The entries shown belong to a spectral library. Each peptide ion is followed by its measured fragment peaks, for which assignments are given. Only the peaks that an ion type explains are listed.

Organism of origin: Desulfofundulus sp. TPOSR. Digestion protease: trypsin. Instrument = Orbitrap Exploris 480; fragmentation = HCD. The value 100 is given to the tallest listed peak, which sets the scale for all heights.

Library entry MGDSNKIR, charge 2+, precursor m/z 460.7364
104.05 67 immonium M
112.09 1 immonium R-NH3
158.09 1 y1-NH3
161.08 6 a2
175.12 16 y1
189.07 10 b2
265.68 1 y4(2+)
288.21 8 y2
300.68 1 y5-NH3(2+)
304.10 7 b3
309.19 11 y5(2+)
366.71 12 y6(2+)
386.21 4 y7-H2O(2+)
391.13 1 b4
395.22 50 y7(2+)
416.30 6 y3
451.73 5 precursor-H2O(2+)
452.23 12 precursor-NH3(2+)
513.32 2 y4-NH3
530.34 11 y4
599.37 1 y5-H2O
600.35 3 y5-NH3
617.38 33 y5
715.38 3 y6-NH3
732.40 27 y6
746.35 3 b7
772.41 9 y7-NH3
789.43 100 y7
Chance of being right: 99%

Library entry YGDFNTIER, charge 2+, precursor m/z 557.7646
102.06 15 immonium E
120.08 89 immonium F
136.08 100 immonium Y
336.12 19 b3
400.21 11 y3-NH3
518.29 18 y4
615.31 31 y5-NH3
632.34 32 y5
779.41 33 y6
894.43 34 y7
951.46 52 y8
Chance of being right: 99%

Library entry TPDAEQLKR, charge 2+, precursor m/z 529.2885
171.11 16 a2
175.12 14 y1
181.10 1 b2-H2O
185.09 2 internal PD-CO
199.11 9 b2
213.09 9 internal PD
284.12 4 internal PDA
296.12 4 b3-H2O
303.21 4 y2
314.14 9 b3
328.20 2 y5-H2O(2+)
367.16 1 b4-H2O
372.72 10 y6(2+)
385.17 3 b4
413.17 2 internal PDAE
416.30 5 y3
430.24 13 y7(2+)
469.76 6 y8-H2O(2+)
470.26 7 y8-H2O(2+) iso1
478.76 100 y8(2+)
520.28 13 precursor-H2O(2+)
544.36 15 y4
673.40 18 y5
744.44 29 y6
859.47 48 y7
939.49 1 y8-NH3
956.52 8 y8
Chance of being right: 99%

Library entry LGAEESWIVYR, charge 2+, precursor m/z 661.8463
101.07 6 internal GA-CO
102.06 7 immonium E
129.07 9 internal GA
136.08 4 immonium Y
143.12 9 a2
159.09 2 immonium W
171.11 60 b2
173.09 10 internal AE-CO
175.12 16 y1
201.09 20 internal AE
217.08 2 internal ES
231.10 1 internal EE-CO
241.08 3 internal EE-H2O
242.15 27 b3
246.13 1 internal SW-CO
258.11 12 internal GAE
259.09 8 internal EE
274.12 3 internal SW
321.16 4 y2-NH3
328.11 2 internal EES-H2O
330.13 5 internal AEE
338.18 28 y2
343.20 10 a4
346.13 2 internal EES
353.19 3 b4-H2O
371.19 10 b4
385.15 2 internal ESW-H2O
387.15 7 internal GAEE
387.21 2 internal SWI
403.16 2 internal ESW
420.23 3 y3-NH3
437.25 39 y3
472.24 4 a5
482.22 2 b5-H2O
500.24 4 b5
516.25 2 internal ESWI
550.34 45 y4
569.26 3 b6-H2O
587.27 2 b6
596.29 2 y10-H2O(2+)
652.84 3 precursor-H2O(2+)
736.42 50 y5
755.34 3 b7-H2O
773.35 3 b7
805.43 3 y6-H2O
823.45 100 y6
868.42 2 b8-H2O
934.48 9 y7-H2O
935.48 4 y7-NH3
952.49 92 y7
1063.52 9 y8-H2O
1081.54 54 y8
1134.57 2 y9-H2O
1152.58 30 y9
1191.58 6 y10-H2O
1209.60 78 y10
Chance of being right: 99%